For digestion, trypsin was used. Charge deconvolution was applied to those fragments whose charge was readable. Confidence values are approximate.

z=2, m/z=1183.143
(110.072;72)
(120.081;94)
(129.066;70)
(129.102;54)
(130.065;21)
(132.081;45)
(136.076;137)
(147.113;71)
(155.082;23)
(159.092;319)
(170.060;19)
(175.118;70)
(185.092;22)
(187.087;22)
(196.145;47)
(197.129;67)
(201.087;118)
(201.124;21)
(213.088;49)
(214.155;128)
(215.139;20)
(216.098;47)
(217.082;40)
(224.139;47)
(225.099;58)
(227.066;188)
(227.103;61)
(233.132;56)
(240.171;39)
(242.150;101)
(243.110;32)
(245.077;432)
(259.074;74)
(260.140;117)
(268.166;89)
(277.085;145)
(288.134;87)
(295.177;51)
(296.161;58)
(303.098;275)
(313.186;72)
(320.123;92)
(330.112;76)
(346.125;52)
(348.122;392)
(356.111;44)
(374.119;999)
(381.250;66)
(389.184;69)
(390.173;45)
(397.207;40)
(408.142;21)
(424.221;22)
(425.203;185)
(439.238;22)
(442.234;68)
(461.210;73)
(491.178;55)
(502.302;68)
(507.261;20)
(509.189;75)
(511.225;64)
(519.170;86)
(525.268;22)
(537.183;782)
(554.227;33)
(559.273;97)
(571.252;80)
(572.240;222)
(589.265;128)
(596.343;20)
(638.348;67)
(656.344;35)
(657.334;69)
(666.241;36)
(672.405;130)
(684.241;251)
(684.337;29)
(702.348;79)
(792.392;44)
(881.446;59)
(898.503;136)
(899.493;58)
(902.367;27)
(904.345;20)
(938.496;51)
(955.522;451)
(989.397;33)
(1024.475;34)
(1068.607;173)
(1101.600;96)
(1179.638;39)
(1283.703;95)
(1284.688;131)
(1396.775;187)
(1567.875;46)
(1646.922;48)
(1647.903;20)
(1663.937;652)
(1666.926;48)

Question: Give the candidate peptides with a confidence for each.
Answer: QIAEM[Oxidation]LPGILSQLGPEGLNQLK [0.99]

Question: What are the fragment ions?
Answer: 147.113 [y1], 502.302 [y4], 672.405 [y6], 898.503 [y8], 955.522 [y9], 1068.607 [y10], 1283.703 [y12], 1396.775 [y13], 1663.937 [y16], 242.150 [b2], 313.186 [b3], 442.234 [b4], 589.265 [b5], 702.348 [b6], 129.102 [y1-H2O], 938.496 [y9-NH3], 1179.638 [y11-NH3], 1646.922 [y16-NH3], 224.139 [b2-H2O], 295.177 [b3-H2O], 296.161 [b3-NH3], 424.221 [b4-H2O], 425.203 [b4-NH3], 525.268 [b5-CH4SO], 571.252 [b5-H2O], 572.240 [b5-NH3], 638.348 [b6-CH4SO], 684.337 [b6-H2O], 214.155 [a2], 268.166 [int LPG], 330.112 [int AEM[Oxidation]-H2O], 348.122 [int AEM[Oxidation]], 381.250 [int LPGI], 397.207 [int LGPE], 461.210 [int IAEM[Oxidation]], 596.343 [int PGILSQ]

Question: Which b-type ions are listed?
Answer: b2, b3, b4, b5 and b6.

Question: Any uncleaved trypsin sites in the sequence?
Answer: No.